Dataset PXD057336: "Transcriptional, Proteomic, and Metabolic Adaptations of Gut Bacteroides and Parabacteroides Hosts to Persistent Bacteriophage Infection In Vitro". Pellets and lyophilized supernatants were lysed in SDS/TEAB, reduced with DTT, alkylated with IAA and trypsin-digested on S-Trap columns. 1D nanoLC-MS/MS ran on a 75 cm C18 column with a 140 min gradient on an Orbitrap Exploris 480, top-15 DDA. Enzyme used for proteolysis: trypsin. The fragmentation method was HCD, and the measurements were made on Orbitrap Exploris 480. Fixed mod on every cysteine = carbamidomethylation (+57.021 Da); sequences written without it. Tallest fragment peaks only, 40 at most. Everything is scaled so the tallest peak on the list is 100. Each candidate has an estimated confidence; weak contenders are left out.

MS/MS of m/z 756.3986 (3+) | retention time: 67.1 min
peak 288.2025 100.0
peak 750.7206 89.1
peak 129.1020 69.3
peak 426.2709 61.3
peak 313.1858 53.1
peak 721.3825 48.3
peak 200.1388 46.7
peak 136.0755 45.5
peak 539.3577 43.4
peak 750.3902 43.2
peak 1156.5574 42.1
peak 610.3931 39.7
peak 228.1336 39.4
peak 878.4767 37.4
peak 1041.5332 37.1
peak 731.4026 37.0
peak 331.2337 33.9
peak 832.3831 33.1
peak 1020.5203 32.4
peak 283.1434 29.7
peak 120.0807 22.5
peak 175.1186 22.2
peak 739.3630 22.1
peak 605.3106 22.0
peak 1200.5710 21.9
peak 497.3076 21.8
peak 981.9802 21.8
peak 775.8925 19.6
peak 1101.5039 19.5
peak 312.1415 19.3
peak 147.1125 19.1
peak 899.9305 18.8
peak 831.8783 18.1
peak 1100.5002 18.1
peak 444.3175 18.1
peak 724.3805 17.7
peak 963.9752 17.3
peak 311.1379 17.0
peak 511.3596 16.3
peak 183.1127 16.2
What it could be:
1. QVLKDGDINKDYFTQVDIR, fairly high
Mods: none | Theoretical neutral mass: 2266.1594 Da | Precursor error: +6.4 ppm | Explained intensity: 55% | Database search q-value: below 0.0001 | Measured neutral mass: 2266.174 Da | Stretches of unproven order: Q1-V2, D5-K10, T14-D17
Marked peaks:
ion	m/z
y2	288.2025
p-NH3+++	750.7206
a2	200.1388
immonium Y	136.0755
p-H2O+++	750.3902
y9	1156.5574
b2	228.1336
y7	878.4767
y8	1041.5332
y6	731.4026
y17++	1020.5203
int. YF-CO	283.1434
immonium F	120.0807
y1	175.1186
b7-NH3	739.3630
b11-NH3++	605.3106
b17-NH3++	981.9802
y15++	899.9305
y16++	963.9752
int. YF	311.1379